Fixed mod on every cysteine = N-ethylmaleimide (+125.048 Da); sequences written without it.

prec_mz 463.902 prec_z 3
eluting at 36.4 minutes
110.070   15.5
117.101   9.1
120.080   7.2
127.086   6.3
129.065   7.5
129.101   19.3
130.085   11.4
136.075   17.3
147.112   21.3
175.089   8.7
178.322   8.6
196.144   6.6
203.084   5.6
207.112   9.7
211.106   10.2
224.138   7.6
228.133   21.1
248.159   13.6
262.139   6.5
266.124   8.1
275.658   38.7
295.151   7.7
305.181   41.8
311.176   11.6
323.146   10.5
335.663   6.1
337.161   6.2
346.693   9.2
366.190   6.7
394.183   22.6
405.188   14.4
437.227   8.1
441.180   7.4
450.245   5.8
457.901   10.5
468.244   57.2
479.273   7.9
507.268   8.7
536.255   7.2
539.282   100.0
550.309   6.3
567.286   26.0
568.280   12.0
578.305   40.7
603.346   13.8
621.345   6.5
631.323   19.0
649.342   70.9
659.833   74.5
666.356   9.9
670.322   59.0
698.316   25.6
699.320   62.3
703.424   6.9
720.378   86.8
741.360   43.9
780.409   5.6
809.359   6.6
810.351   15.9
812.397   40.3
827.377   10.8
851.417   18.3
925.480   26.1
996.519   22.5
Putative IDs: {"AGGAHAIAAMAYGTK": "confident, 99%"}
Modifications: none; Molecular formula: C60H96N18O18S; Neutral mass: 1388.684 Da; Residues whose order the peaks leave open: G3-A4
Fragment annotation:
110.070   15.5 <imm(H)>
117.101   9.1 <?>
120.080   7.2 <?>
127.086   6.3 <?>
129.065   7.5 <b2+>
129.101   19.3 <y1-H2O+>
130.085   11.4 <y1-NH3+>
136.075   17.3 <imm(Y)>
147.112   21.3 <y1+>
175.089   8.7 <AM-CO internal>
178.322   8.6 <?>
196.144   6.6 <?>
203.084   5.6 <AM internal>
207.112   9.7 <?>
211.106   10.2 <?>
224.138   7.6 <?>
228.133   21.1 <?>
248.159   13.6 <y2+>
262.139   6.5 <?>
266.124   8.1 <GAH internal>
275.658   38.7 <?>
295.151   7.7 <?>
305.181   41.8 <y3+>
311.176   11.6 <?>
323.146   10.5 <GGAH internal>
335.663   6.1 <y6++>
337.161   6.2 <GAHA internal>
346.693   9.2 <?>
366.190   6.7 <a5+>
394.183   22.6 <b5+>
405.188   14.4 <?>
437.227   8.1 <?>
441.180   7.4 <?>
450.245   5.8 <?>
457.901   10.5 <precursor-H2O+++>
468.244   57.2 <y4+>
479.273   7.9 <?>
507.268   8.7 <?>
536.255   7.2 <?>
539.282   100.0 <y5+>
550.309   6.3 <a7+>
567.286   26.0 <y11++>
568.280   12.0 <?>
578.305   40.7 <b7+>
603.346   13.8 <?>
621.345   6.5 <a8+>
631.323   19.0 <y13++>
649.342   70.9 <b8+>
659.833   74.5 <y14++>
666.356   9.9 <?>
670.322   59.0 <y6+>
698.316   25.6 <?>
699.320   62.3 <?>
703.424   6.9 <?>
720.378   86.8 <b9+>
741.360   43.9 <y7+>
780.409   5.6 <?>
809.359   6.6 <?>
810.351   15.9 <?>
812.397   40.3 <y8+>
827.377   10.8 <?>
851.417   18.3 <b10+>
925.480   26.1 <y9+>
996.519   22.5 <y10+>

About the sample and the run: Species listed for the study: Yarrowia lipolytica and Rhodotorula toruloides. Recorded for this sample: strain: IFO0880; material: cells; method: label-free data-dependent acquisition, Orbitrap Fusion Lumos. The digest was prepared with trypsin. Spectra were acquired by HCD fragmentation.